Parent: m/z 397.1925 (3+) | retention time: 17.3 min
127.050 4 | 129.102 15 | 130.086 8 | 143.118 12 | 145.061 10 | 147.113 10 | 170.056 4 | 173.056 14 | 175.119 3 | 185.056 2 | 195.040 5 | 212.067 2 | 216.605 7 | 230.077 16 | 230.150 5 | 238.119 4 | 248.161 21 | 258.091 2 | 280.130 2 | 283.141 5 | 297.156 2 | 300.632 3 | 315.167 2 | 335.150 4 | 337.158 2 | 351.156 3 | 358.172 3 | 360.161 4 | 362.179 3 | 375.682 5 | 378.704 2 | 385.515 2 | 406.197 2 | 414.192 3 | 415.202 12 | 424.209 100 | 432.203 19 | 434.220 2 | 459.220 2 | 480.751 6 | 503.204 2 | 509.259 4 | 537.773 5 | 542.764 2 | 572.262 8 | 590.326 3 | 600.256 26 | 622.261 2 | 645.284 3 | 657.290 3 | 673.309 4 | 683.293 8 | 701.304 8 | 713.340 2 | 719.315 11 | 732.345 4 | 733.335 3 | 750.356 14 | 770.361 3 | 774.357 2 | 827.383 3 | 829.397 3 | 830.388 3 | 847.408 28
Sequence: N[+0.9840]GGLPC[+57.0215]RGETK
Certainty: 0.99
Formula: C47H80N16O18S
Precursor error: -0.0 ppm
Matched intensity: 69%
Backbone bonds with an ion: 9 of 10
Observed mass: 1188.556 Da
Labelled peaks:
* 129.102 = y1-H2O
* 130.086 = y1-NH3
* 145.061 = a2
* 147.113 = y1
* 173.056 = b2
* 212.067 = b3-H2O
* 230.077 = b3
* 230.150 = y2-H2O
* 248.161 = y2
* 258.091 = int. PC[+57.0215]
* 375.682 = y6 2+
* 414.192 = int. PC[+57.0215]R
* 415.202 = y7-H2O 2+
* 424.209 = y7 2+
* 434.220 = y4
* 480.751 = y8 2+
* 503.204 = int. C[+57.0215]RGE
* 509.259 = y9 2+
* 537.773 = y10 2+
* 590.326 = y5
* 600.256 = int. PC[+57.0215]RGE
* 701.304 = int. PC[+57.0215]RGET
* 732.345 = y6-H2O
* 733.335 = y6-NH3
* 750.356 = y6
* 829.397 = y7-H2O
* 830.388 = y7-NH3
* 847.408 = y7

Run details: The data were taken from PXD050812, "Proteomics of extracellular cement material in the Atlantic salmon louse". Sample from Lepeophtheirus salmonis. Cement dissected from adult female lice, SDS-PAGE with colloidal Coomassie, 100 kDa band excised, in-gel reduction, alkylation and trypsin digestion; nanoLC C18 Orbitrap Eclipse with FAIMS, DDA. Recorded for this sample: material: cement (egg string material); time: adult female; extract: SDS-PAGE gel band at 100 kDa. Enzyme used for proteolysis: trypsin. Spectra from Orbitrap Eclipse, fragmentation method HCD.